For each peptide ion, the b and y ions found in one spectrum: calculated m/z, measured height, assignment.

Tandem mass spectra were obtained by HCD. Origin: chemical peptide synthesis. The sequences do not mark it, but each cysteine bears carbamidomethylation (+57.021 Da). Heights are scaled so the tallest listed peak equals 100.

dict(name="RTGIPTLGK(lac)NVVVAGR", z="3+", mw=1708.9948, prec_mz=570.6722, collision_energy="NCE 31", msms=[(158.092, 15, "b3(2+)"), (175.119, 62, "y1"), (201.627, 1, "y4(2+)"), (232.140, 14, "y2"), (303.178, 41, "y3"), (313.685, 2, "b6(2+)"), (357.716, 1, "y7(2+)"), (402.246, 67, "y4"), (428.262, 82, "b4"), (457.775, 3, "y8(2+)"), (498.795, 7, "b9(2+)"), (501.314, 100, "y5"), (542.827, 3, "y10(2+)"), (555.817, 7, "b10(2+)"), (600.383, 29, "y6"), (605.351, 13, "b11(2+)"), (626.362, 43, "b6"), (641.878, 2, "y12(2+)"), (698.420, 2, "y13(2+)"), (714.426, 51, "y7"), (739.446, 13, "b7"), (796.468, 15, "b8"), (914.542, 11, "y8"), (971.563, 21, "y9"), (996.584, 10, "b9"), (1084.647, 9, "y10"), (1110.627, 10, "b10"), (1185.695, 2, "y11"), (1308.763, 2, "b12")])

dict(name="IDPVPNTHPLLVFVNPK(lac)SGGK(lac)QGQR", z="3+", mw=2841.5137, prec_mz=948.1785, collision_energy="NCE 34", msms=[(175.119, 26, "y1"), (229.118, 10, "b2"), (326.171, 12, "b3"), (360.199, 12, "y3"), (425.239, 3, "b4"), (488.258, 9, "y4"), (542.793, 2, "b10(2+)"), (593.812, 47, "y10(2+)"), (688.374, 4, "y5"), (745.395, 10, "y6"), (802.417, 31, "y7"), (874.442, 5, "b8"), (889.449, 78, "y8"), (1084.579, 4, "b10"), (1089.565, 14, "y9"), (1186.617, 100, "y10"), (1197.663, 7, "b11"), (1209.648, 4, "y21(2+)"), (1296.731, 12, "b12"), (1300.660, 36, "y11"), (1399.729, 8, "y12"), (1443.799, 7, "b13"), (1542.868, 6, "b14"), (1546.797, 4, "y13"), (1656.911, 8, "b15"), (1969.087, 4, "y17")])

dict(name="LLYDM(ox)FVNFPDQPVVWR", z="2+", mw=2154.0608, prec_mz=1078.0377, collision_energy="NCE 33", msms=[(175.119, 41, "y1"), (227.175, 16, "b2"), (361.198, 18, "y2"), (460.267, 9, "y3"), (505.266, 6, "b4"), (656.388, 28, "y5"), (784.446, 61, "y6"), (799.370, 5, "b6"), (898.438, 6, "b7"), (996.526, 100, "y8"), (1143.595, 41, "y9"), (1159.549, 10, "b9"), (1257.637, 70, "y10"), (1356.706, 30, "y11"), (1503.774, 25, "y12")])

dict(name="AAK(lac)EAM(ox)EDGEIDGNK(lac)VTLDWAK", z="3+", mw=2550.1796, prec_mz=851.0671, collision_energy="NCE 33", msms=[(143.081, 6, "b2"), (147.113, 25, "y1"), (218.150, 30, "y2"), (343.198, 42, "b3"), (404.229, 36, "y3"), (472.240, 19, "b4"), (519.256, 36, "y4"), (543.277, 16, "b5"), (632.340, 25, "y5"), (690.313, 12, "b6"), (733.388, 100, "y6"), (819.355, 5, "b7"), (832.456, 72, "y7"), (934.382, 7, "b8"), (991.404, 7, "b9"), (1032.572, 16, "y8"), (1120.446, 16, "b10"), (1146.615, 9, "y9"), (1203.637, 21, "y10"), (1233.530, 4, "b11"), (1318.664, 32, "y11"), (1431.748, 6, "y12")])

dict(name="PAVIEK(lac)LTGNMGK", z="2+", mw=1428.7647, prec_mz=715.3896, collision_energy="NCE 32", msms=[(147.113, 38, "y1"), (169.097, 100, "b2"), (204.134, 19, "y2"), (268.166, 83, "b3"), (335.175, 9, "y3"), (381.250, 8, "b4"), (449.218, 7, "y4"), (460.747, 5, "y8(2+)"), (462.774, 4, "b8(2+)"), (506.239, 25, "y5"), (548.306, 3, "b10(2+)"), (607.287, 26, "y6"), (710.408, 6, "b6"), (720.371, 18, "y7"), (920.487, 13, "y8"), (924.540, 5, "b8"), (1049.530, 40, "y9"), (1095.604, 2, "b10"), (1162.614, 27, "y10"), (1261.682, 10, "y11"), (1332.719, 4, "y12")])

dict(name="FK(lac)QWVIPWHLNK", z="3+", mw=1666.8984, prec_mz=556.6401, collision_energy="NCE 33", msms=[(147.113, 29, "y1"), (261.156, 34, "y2"), (331.668, 5, "b4(2+)"), (348.192, 37, "b2"), (349.193, 5, "y5(2+)"), (374.240, 8, "y3"), (397.719, 24, "y6(2+)"), (476.250, 36, "b3"), (511.299, 26, "y4"), (662.330, 39, "b4"), (697.378, 16, "y5"), (761.398, 15, "b5"), (761.404, 15, "b11(2+)"), (794.431, 100, "y6"), (907.515, 12, "y7")])

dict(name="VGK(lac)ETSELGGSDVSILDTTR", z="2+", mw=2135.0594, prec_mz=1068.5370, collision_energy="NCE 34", msms=[(175.119, 41, "y1"), (357.213, 82, "b3"), (377.214, 89, "y3"), (492.241, 14, "y4"), (605.325, 28, "y5"), (805.441, 33, "y7"), (904.510, 42, "y8"), (1019.537, 16, "y9"), (1163.590, 24, "y11"), (1220.612, 100, "y12"), (1333.696, 33, "y13"), (1549.770, 18, "y15"), (1650.818, 20, "y16")])